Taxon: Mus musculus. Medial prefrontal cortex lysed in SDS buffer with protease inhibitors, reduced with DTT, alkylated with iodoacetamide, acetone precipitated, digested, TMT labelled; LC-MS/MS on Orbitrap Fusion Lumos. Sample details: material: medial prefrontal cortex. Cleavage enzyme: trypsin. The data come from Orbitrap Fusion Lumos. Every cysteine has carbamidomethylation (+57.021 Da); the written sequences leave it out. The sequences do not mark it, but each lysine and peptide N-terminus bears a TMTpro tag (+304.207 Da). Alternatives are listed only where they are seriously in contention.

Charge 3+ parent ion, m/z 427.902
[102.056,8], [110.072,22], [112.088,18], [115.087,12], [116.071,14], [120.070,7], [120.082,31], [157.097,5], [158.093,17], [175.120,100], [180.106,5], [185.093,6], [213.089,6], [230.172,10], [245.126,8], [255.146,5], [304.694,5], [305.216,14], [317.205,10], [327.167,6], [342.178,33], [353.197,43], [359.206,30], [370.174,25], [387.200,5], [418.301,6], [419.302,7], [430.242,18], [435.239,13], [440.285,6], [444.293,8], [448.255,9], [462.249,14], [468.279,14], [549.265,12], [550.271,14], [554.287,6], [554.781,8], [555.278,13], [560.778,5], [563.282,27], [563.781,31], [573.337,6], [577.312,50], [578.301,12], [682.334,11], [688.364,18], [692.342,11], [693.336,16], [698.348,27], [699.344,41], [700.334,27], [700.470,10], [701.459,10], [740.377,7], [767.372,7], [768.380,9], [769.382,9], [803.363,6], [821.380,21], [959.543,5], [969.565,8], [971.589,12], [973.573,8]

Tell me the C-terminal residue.
The residue is arginine (R).

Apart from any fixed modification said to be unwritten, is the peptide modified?
No modifications to list.

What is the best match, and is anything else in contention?
1) REDFAPSR (0.99)

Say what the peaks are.
175.120 = y1; 359.206 = y3; 180.106 = y3^2; 430.242 = y4; 577.312 = y5; 692.342 = y6; 821.380 = y7; 353.197 = b3^2; 462.249 = b5^2; 554.287 = b7^2; 158.093 = y1-NH3; 245.126 = y2-NH3; 342.178 = y3-NH3; 803.363 = y7-H2O; 573.337 = b2-NH3; 688.364 = b3-NH3; 157.097 = int(PS-CO); 185.093 = int(PS); 102.056 = immonium E; 112.088 = immonium R-NH3; 120.082 = immonium F; 305.216 = tag ion

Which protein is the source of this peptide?
Rho guanine nucleotide exchange factor TIAM1 (Tiam1, Q60610), residues 1578 to 1585.

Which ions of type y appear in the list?
y1, y3, y4, y5, y6 and y7.